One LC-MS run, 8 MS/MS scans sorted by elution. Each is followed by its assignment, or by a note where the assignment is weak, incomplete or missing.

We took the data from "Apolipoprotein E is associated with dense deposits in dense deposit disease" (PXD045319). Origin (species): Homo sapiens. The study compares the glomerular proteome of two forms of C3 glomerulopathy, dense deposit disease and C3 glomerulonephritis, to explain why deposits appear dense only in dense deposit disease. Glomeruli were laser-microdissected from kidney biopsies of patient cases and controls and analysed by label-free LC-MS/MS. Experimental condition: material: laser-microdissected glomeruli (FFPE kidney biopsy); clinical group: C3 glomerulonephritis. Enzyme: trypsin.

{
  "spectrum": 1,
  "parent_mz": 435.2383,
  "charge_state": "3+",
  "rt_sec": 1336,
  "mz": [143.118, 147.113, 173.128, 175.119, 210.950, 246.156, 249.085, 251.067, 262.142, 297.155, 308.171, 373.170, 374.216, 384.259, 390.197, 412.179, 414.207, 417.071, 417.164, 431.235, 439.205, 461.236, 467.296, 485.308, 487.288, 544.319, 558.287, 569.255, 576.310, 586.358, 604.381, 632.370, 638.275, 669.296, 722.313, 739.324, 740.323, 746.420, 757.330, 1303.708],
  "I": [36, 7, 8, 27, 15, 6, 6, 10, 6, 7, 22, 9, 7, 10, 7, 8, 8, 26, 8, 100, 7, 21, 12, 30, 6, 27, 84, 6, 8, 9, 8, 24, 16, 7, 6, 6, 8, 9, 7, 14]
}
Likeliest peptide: AVK(+14.02)ATFNPAQDK [85%]
Peak identities:
  143.12 a2
  147.11 y1
  262.14 y2
  297.16 int PAQ
  373.17 y3-NH3
  384.26 b4
  390.20 y3
  412.18 int PAQD
  461.24 y4
  467.30 b5-H2O
  485.31 b5
  558.29 y5
  604.38 a6
  632.37 b6
  746.42 b7
  1303.71 parent

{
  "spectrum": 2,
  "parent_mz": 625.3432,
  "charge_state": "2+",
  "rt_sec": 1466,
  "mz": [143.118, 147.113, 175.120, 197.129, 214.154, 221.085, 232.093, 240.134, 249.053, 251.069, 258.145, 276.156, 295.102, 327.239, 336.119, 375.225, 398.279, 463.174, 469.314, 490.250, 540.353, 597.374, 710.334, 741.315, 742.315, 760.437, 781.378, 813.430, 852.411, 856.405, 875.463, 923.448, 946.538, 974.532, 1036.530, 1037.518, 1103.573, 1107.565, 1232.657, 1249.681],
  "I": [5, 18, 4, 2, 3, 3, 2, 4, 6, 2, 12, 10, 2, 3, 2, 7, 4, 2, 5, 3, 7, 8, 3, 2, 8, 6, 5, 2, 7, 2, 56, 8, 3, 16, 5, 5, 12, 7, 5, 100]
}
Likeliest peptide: K(+14.02)ALAAAGYDVEK [90%]
Peak identities:
  147.11 y1
  197.13 b2-NH3
  214.15 b2
  258.15 y2-H2O
  276.16 y2
  327.24 b3
  336.12 int GYD
  375.23 y3
  398.28 b4
  469.31 b5
  490.25 y4
  540.35 b6
  597.37 b7
  710.33 y6
  760.44 b8
  781.38 y7
  852.41 y8
  875.46 b9
  923.45 y9
  946.54 a10
  974.53 b10
  1036.53 y10
  1103.57 b11
  1107.57 y11
  1249.68 parent

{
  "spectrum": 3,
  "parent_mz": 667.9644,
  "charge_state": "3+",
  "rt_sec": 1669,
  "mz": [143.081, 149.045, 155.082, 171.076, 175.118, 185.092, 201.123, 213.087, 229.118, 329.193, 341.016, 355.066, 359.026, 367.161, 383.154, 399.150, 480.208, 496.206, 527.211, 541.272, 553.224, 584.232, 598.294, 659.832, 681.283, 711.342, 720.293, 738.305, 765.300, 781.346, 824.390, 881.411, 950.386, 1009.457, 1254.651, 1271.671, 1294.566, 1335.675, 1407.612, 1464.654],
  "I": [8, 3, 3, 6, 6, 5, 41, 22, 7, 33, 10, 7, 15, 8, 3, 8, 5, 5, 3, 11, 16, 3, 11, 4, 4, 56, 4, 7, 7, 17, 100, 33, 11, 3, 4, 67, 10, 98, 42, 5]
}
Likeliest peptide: DIPDP(+15.99)GPP(+15.99)GDQGP(+15.99)P(+15.99)GPDGPR [65%]; alternatively DIPDPGP(+15.99)P(+15.99)GDQGP(+15.99)P(+15.99)GPDGPR [5%]
Peak identities (top candidate):
  143.08 int P(+15.99)G-CO
  155.08 int GP
  171.08 int P(+15.99)G
  175.12 y1
  185.09 int PD-CO
  201.12 a2
  213.09 int PD
  229.12 b2
  329.19 y3
  367.16 int PDGP
  383.15 int PDP(+15.99)G
  480.21 int PDP(+15.99)GP
  496.21 int P(+15.99)P(+15.99)GPD
  541.27 y5
  553.22 int P(+15.99)GPP(+15.99)GD
  584.23 int P(+15.99)GDQGP(+15.99)
  598.29 y6
  711.34 y7
  781.35 y16^2
  824.39 y8
  881.41 y9
  1294.57 y13

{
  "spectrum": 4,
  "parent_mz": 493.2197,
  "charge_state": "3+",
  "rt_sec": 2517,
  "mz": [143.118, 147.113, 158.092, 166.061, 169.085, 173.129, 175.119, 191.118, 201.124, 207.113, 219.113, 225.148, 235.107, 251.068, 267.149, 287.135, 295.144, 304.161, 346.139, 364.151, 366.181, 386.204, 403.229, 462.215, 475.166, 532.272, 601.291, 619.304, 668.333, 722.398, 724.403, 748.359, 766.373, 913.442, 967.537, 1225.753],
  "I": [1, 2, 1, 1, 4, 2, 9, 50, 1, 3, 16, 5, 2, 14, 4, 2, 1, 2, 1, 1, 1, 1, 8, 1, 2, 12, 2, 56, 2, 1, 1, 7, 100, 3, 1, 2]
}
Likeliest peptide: VTADGEQ(+0.98)TGQDAER [15%]; alternatively VTADGEQTGQ(+0.98)DAER [10%]
Peak identities (top candidate):
  158.09 y1-NH3
  173.13 a2
  175.12 y1
  201.12 b2
  287.14 y2-NH3
  304.16 y2

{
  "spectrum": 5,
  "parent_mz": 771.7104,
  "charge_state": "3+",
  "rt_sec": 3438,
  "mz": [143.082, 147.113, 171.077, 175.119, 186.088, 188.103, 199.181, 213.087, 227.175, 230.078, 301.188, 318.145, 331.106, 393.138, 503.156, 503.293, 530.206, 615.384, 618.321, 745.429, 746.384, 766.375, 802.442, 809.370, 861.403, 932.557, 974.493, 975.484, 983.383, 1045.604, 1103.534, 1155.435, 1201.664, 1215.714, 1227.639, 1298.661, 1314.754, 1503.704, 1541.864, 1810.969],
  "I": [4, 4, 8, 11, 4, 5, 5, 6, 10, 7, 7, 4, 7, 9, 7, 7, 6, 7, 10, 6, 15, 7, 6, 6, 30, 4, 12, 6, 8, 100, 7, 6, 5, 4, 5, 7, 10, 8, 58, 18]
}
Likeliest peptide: GDP(+15.99)GC(+57.02)P(+15.99)GAEGPAGIP(+15.99)GFLGLKGP(+15.99)K [35%]
Peak identities:
  147.11 y1
  318.15 int P(+15.99)GF
  331.11 int P(+15.99)GC(+57.02)
  503.16 b5
  615.38 y6
  932.56 y9
  1045.60 y10
  1155.44 b13
  1215.71 y12
  1810.97 y19

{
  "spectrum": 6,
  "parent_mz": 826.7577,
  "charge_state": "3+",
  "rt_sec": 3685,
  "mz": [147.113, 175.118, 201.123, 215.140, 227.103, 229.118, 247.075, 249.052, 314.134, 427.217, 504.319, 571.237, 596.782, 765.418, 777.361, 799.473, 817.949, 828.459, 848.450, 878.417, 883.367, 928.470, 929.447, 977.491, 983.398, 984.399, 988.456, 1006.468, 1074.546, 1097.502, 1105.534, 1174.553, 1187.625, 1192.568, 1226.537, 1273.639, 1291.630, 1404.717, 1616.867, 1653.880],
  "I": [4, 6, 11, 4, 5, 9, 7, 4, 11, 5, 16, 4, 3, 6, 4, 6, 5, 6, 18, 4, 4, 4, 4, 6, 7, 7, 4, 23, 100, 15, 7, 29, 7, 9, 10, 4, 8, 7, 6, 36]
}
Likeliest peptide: MDYPK(+14.02)QTQVSVLPEGGETPLFK [85%]
Peak identities:
  147.11 y1
  227.10 int PE
  247.08 b2
  504.32 y4
  571.24 int PEGGET
  596.78 b10^2
  777.36 b6
  848.45 y8
  878.42 b7
  977.49 y9
  988.46 b8-H2O
  1006.47 b8
  1074.55 y10
  1105.53 b9
  1174.55 b10-H2O
  1187.63 y11
  1192.57 b10
  1273.64 b11-H2O
  1291.63 b11
  1404.72 b12

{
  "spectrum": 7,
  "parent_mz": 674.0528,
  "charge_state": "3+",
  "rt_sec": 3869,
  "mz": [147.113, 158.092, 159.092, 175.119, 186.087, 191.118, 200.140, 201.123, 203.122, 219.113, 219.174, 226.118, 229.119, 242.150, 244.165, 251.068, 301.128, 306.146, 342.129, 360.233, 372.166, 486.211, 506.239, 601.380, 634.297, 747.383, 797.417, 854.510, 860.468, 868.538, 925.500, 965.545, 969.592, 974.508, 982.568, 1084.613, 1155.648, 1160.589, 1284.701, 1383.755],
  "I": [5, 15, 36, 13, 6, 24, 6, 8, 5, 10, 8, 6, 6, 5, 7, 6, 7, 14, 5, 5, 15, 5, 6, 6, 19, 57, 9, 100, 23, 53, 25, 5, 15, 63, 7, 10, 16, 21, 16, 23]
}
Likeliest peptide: LKPEDITQIQPQ(+0.98)QLVLR [45%]; alternatively LKPEDITQIQPQQ(+0.98)LVLR [40%]
Peak identities (top candidate):
  158.09 y1-NH3
  175.12 y1
  342.13 int PED
  854.51 y7
  925.50 b8
  965.55 y8-NH3
  982.57 y8

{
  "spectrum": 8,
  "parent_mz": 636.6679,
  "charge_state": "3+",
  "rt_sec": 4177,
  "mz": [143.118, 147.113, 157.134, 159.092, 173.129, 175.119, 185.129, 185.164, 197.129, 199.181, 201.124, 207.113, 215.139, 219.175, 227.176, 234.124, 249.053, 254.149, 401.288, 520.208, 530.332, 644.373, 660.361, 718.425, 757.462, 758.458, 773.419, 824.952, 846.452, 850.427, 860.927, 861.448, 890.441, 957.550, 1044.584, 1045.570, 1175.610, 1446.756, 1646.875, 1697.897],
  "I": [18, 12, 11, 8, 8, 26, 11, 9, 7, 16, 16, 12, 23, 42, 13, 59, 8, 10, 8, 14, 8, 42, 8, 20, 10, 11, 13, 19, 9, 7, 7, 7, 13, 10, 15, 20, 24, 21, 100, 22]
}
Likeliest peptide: NFTVEK(+14.02)MSAEINEIIR [75%]; alternatively NFTVE(+14.02)KMSAEINEIIR [10%]
Peak identities (top candidate):
  173.13 int TV-CO
  175.12 y1
  199.18 int II-CO
  201.12 int TV
  227.18 int II
  234.12 a2
  401.29 y3
  530.33 y4
  644.37 y5
  757.46 y6
  773.42 y13^2
  957.55 y8
  1044.58 y9
  1175.61 y10
  1446.76 y12
  1646.88 y14